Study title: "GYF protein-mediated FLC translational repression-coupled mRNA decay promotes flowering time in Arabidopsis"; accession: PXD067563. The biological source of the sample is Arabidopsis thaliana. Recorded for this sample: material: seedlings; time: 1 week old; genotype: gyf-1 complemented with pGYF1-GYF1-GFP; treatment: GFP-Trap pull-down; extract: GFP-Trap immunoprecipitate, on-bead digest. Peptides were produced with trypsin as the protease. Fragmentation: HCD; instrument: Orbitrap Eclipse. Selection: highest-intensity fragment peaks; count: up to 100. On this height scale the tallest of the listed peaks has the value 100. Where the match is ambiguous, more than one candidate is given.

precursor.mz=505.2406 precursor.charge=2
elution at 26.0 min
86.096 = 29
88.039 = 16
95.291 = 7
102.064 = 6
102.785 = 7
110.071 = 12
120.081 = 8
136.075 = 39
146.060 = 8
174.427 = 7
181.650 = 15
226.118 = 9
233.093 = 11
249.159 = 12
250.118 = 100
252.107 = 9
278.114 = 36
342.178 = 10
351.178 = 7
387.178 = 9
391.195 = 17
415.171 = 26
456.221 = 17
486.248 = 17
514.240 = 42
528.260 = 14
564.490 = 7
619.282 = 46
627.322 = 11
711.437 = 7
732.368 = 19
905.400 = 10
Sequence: NYIYGGHVS (confidence 98%)
Mass error: +0.2 ppm
Matched intensity: 65%
Bonds covered: 4 of 8
Measured neutral mass: 1008.467 Da
Order taken from the database: N1-Y2, H7-S9
Peak labels:
mz,ion
86.096,imm L/I
88.039,y1-H2O
110.071,imm H
136.075,imm Y
250.118,a2
252.107,internal GGH
278.114,b2
342.178,y3
351.178,internal GGHV
391.195,b3
415.171,internal YGGH
456.221,y5
619.282,y6
732.368,y7